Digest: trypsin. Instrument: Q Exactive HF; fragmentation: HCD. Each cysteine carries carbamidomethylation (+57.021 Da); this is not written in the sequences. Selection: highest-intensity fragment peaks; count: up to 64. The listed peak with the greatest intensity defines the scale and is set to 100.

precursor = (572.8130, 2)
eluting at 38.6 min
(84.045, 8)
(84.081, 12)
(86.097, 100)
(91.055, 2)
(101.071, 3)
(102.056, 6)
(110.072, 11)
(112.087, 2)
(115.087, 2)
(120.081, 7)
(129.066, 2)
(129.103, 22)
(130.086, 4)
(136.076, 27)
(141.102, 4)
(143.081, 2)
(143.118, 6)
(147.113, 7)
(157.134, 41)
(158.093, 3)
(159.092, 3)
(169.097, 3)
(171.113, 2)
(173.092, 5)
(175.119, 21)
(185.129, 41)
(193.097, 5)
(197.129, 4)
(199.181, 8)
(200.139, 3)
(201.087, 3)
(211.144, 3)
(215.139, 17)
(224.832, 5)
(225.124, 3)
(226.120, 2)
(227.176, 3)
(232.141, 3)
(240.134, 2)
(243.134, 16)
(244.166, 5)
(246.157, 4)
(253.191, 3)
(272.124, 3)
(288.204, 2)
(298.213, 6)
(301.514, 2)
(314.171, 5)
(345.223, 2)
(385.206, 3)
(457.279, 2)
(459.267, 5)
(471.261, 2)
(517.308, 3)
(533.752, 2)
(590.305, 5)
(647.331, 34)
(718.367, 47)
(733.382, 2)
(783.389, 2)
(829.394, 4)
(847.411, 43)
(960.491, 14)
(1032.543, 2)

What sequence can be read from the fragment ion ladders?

The neutral mass calculated from the precursor m/z 572.8130 and charge 2+ is 1143.611 Da.

y series (read from the C-terminus; start 19.018, water plus a proton):
y1 175.119: +156.101 = R
y2 246.157: +71.038 = A
y3 345.223: +99.066 = V
y4 459.267: +114.044 = N
y5 590.305: +131.038 = M
y6 647.331: +57.026 = G
y7 718.367: +71.036 = A
y8 847.411: +129.044 = E
y9 960.491: +113.080 = L/I
What is left from the last y ion to MH+: 184.13 = a gap, perhaps A + L/I

b series (read from the N-terminus; start 1.007, a proton):
b2 185.129: +184.122 = a gap, perhaps A + L/I
b3 298.213: +113.084 = L/I

Combined: [184.122 Da]LEAGMNVAR. These steps give only the mass of each gap. Read L as L or I.

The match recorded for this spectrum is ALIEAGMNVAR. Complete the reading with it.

AL accounts for the 184.122 gap (calc. 184.121).
Total: 1143.607 Da calculated, 1143.611 Da from the precursor.

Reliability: very strong, 99%
Interpreted peaks: E-H2O immonium 84.045, L/I immonium 86.097, int. AG-CO 101.071, E immonium 102.056, R-NH3 immonium 112.087, int. AG 129.066, int. VA-CO 143.118, a(2) 157.134, y(1)-NH3 158.093, int. VA 171.113, int. EA-CO 173.092, y(1) 175.119, b(2) 185.129, int. LI-CO 199.181, int. EA 201.087, int. IE-CO 215.139, int. IE-H2O 225.124, int. LI 227.176, int. IE 243.134, y(2) 246.157, b(3) 298.213, int. IEA 314.171, y(3) 345.223, y(4) 459.267, y(5) 590.305, y(6) 647.331, y(7) 718.367, y(8)-H2O 829.394, y(8) 847.411, y(9) 960.491